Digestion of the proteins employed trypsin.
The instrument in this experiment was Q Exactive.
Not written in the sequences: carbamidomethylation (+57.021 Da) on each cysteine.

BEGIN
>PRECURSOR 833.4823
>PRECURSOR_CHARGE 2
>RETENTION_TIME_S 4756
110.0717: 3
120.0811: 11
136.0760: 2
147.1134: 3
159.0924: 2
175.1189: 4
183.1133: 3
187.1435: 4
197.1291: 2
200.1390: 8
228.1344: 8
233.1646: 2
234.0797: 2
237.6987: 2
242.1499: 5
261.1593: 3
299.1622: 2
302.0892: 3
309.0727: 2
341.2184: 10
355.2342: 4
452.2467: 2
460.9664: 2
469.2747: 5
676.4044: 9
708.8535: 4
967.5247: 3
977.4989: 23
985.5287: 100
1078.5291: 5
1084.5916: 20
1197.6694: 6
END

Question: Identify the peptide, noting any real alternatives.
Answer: NLLQLVPPDTLTVSR
Confidence: 99%

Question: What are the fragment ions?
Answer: y1 175.1189, VP internal 197.1291, a2 200.1390, b2 228.1344, LQ internal 242.1499, b3 341.2184, LLQ internal 355.2342, b4-NH3 452.2467, b4 469.2747, y6 676.4044, y9-H2O 967.5247, y9 985.5287, y10 1084.5916, y11 1197.6694

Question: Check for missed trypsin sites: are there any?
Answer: None present.

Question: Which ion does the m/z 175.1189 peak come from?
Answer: m/z 175.1189: y1, the last residue (R), charge 1+.

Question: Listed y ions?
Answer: y1, y6, y9, y10 and y11.